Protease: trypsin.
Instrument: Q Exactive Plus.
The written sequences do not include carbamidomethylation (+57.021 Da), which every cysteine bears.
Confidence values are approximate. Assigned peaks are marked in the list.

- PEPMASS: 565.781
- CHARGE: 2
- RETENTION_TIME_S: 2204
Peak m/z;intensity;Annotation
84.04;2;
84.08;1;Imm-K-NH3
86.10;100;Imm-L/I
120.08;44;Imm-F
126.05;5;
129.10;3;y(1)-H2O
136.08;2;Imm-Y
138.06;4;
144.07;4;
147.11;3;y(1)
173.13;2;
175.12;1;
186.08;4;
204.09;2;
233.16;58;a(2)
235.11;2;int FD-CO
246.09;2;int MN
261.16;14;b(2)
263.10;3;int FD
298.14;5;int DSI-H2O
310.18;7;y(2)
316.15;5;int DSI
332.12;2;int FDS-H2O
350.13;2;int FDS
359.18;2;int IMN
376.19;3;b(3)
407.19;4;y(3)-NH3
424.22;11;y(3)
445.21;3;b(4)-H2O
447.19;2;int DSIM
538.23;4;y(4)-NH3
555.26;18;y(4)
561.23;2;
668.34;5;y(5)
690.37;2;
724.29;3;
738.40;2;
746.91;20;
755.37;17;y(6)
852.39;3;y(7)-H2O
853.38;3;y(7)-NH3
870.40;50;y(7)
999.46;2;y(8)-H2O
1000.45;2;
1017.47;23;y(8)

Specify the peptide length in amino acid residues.
9 amino acid residues.

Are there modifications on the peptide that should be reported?
Negative.

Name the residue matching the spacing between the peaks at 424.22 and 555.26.
Delta = 131.04; match: methionine (M) (residue mass 131.04).

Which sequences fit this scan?
IFDSIMNYK [firm, 99%]

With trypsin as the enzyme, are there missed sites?
Zero missed sites.

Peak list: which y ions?
y1, y2, y3, y4, y5, y6, y7 and y8.